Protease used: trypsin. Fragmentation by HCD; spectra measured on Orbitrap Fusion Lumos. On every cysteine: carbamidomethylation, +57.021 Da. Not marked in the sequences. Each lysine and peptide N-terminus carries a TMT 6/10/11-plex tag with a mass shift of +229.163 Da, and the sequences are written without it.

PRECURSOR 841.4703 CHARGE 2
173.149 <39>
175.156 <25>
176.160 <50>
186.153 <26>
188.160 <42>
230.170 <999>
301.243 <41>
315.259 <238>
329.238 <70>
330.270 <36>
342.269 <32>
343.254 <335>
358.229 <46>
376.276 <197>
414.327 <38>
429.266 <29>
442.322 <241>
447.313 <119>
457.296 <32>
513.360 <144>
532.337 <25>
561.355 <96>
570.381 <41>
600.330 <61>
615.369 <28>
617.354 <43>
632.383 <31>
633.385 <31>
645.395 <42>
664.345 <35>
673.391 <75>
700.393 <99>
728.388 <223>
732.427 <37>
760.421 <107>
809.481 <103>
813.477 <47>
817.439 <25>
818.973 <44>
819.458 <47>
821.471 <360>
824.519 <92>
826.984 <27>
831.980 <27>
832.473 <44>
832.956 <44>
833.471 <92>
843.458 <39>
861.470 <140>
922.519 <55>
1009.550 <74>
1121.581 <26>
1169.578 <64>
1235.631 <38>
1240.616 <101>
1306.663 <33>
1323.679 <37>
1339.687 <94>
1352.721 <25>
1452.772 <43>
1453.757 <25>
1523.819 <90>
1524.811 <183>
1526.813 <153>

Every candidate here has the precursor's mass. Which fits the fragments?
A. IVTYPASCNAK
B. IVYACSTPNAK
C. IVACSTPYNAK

(C)

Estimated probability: 0.99
Assigned peaks: y1 at 376.276; y2 at 447.313; y3 at 561.355; y5 at 821.471; y6 at 922.519; y7 at 1009.550; y8 at 1169.578; y9 at 1240.616; y10 at 1339.687; b1 at 343.254; b2 at 442.322; b3 at 513.360; b4 at 673.391; b5 at 760.421; b6 at 861.470; b8 at 1121.581; b9 at 1235.631; b10 at 1306.663; b6-H2O at 843.458; a1 at 315.259; a2 at 414.327; a4 at 645.395; a5 at 732.427; a6 at 833.471; parent-NH3++ at 832.956; cleaved tag at 230.170